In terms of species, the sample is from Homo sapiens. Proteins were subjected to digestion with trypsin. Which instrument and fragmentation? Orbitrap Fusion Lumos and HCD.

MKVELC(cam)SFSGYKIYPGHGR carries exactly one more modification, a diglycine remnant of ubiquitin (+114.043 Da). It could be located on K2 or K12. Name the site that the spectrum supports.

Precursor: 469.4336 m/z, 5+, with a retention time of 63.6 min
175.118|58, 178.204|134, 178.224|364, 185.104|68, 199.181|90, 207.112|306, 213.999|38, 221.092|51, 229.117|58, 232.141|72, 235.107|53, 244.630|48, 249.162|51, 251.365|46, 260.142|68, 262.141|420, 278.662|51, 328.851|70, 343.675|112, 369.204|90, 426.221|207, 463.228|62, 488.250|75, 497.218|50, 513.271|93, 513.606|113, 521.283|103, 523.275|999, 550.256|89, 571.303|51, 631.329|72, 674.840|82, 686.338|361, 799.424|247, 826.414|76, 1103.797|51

K12 bears the modification, and the peptide is MKVELC(cam)SFSGYK(gg)IYPGHGR. b4 at 488.250, y8++ at 521.283 and y11++ at 674.840: consistent with K12, not with K2.

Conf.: confident
Matched peaks: 175.118 is y1 +R; 232.141 is y2 +G; 369.204 is y3 +H; 185.104 is y3++; 426.221 is y4 +G; 523.275 is y5 +P; 262.141 is y5++; 686.338 is y6 +Y; 343.675 is y6++; 799.424 is y7 +I; 521.283 is y8++ +K(gg); 631.329 is y10++ +GY; 674.840 is y11++ +S; 260.142 is b2 +MK; 488.250 is b4 +VE; 244.630 is b4++; 207.112 is int(SF-CO); 221.092 is int(GY); 229.117 is int(VE); 235.107 is int(SF); 463.228 is int(GYK(gg))